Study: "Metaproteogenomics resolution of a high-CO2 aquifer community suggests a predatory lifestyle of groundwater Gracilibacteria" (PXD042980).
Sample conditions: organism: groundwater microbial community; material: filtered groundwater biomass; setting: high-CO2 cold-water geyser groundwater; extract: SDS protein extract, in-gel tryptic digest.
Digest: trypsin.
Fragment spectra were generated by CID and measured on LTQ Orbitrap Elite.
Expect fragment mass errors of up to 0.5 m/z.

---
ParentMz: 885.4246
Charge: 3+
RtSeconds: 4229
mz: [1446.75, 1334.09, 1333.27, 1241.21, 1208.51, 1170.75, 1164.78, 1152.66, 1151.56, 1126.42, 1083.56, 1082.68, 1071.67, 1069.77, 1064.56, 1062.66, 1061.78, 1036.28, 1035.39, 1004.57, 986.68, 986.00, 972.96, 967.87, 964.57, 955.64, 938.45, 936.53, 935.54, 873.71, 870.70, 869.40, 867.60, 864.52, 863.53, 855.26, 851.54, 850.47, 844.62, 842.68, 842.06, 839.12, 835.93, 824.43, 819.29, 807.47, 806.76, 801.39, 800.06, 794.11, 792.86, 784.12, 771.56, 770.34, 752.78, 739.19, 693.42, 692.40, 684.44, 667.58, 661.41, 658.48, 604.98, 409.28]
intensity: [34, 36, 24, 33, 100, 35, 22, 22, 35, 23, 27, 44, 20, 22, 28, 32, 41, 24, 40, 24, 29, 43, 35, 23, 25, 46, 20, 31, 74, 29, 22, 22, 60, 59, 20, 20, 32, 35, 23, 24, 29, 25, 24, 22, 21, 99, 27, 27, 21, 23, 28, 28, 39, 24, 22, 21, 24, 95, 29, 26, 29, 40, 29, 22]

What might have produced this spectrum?
SGAVAQGLSAINTYIGSEQDPADYAR
Match probability: 0.99

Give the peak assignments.
y3 409.28, y11++ 604.98, b14-H2O++ 658.48, y12++ 661.41, b14++ 667.58, b8 684.44, y6 692.40, y6 13C 693.42, b16++ 752.78, b9 771.56, y7 807.47, b10-H2O 824.43, b10 842.68, y15++ 850.47, y8 935.54, y8 13C 936.53, b11 955.64, y18++ 986.00, y9 1064.56, b12 1069.77, y10 1151.56, y10 13C 1152.66, b13 or y22++ 1170.75, y11 1208.51, b15 1446.75